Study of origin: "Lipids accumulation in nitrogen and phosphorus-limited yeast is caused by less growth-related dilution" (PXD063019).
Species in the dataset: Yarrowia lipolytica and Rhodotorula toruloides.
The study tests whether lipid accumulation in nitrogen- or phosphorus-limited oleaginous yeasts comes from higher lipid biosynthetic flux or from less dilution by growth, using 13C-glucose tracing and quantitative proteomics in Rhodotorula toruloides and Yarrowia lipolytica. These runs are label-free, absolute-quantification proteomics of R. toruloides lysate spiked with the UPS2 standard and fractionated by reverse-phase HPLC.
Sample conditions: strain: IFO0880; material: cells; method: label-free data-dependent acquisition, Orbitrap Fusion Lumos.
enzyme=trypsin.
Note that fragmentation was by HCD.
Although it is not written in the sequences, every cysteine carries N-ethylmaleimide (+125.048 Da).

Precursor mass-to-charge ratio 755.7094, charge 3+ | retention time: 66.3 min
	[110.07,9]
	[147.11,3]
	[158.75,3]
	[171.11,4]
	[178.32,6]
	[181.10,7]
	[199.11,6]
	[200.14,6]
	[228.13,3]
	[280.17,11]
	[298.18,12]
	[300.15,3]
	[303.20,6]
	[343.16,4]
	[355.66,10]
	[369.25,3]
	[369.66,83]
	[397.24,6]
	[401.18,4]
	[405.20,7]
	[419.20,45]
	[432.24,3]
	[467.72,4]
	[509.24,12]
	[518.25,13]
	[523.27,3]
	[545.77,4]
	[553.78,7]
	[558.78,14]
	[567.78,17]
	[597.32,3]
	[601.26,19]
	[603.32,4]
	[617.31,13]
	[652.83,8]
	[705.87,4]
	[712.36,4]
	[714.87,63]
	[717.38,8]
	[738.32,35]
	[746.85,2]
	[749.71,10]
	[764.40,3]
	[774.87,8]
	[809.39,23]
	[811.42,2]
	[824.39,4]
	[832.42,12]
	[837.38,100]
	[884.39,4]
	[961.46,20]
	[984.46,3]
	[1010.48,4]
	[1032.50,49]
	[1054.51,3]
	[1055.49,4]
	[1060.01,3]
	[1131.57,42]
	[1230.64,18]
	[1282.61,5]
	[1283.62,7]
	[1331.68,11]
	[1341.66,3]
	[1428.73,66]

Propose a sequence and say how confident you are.
REDAEHVPTVVAEDVWEGVK, very strong

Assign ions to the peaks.
147.11 [y1], 303.20 [y3], 432.24 [y4], 832.42 [y7], 961.46 [y8], 1032.50 [y9], 1131.57 [y10], 1230.64 [y11], 1331.68 [y12], 1428.73 [y13], 714.87 [y13++], 764.40 [y14++], 401.18 [b3], 601.26 [b5], 738.32 [b6], 369.66 [b6++], 837.38 [b7], 419.20 [b7++], 467.72 [b8++], 518.25 [b9++], 567.78 [b10++], 617.31 [b11++], 652.83 [b12++], 774.87 [b14++], 824.39 [b15++], 1010.48 [b18++], 1060.01 [b19++], 705.87 [y13-H2O++], 509.24 [b9-H2O++], 558.78 [b10-H2O++], 809.39 [a7], 749.71 [p-H2O+++], 171.11 [int(VA)], 181.10 [int(PT-H2O)], 199.11 [int(PT)], 280.17 [int(VPT-H2O)], 298.18 [int(VPT)], 300.15 [int(VAE)], 397.24 [int(VPTV)], 597.32 [int(PTVVAE)], 110.07 [Imm-H]

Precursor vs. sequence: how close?
From the calculated m/z, 755.7097, an error of -0.4 ppm follows.

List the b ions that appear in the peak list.
b3, b5, b6, b7, b8, b9, b10, b11, b12, b14, b15, b18 and b19.

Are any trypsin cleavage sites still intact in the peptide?
Number missed: 1, directly after R1.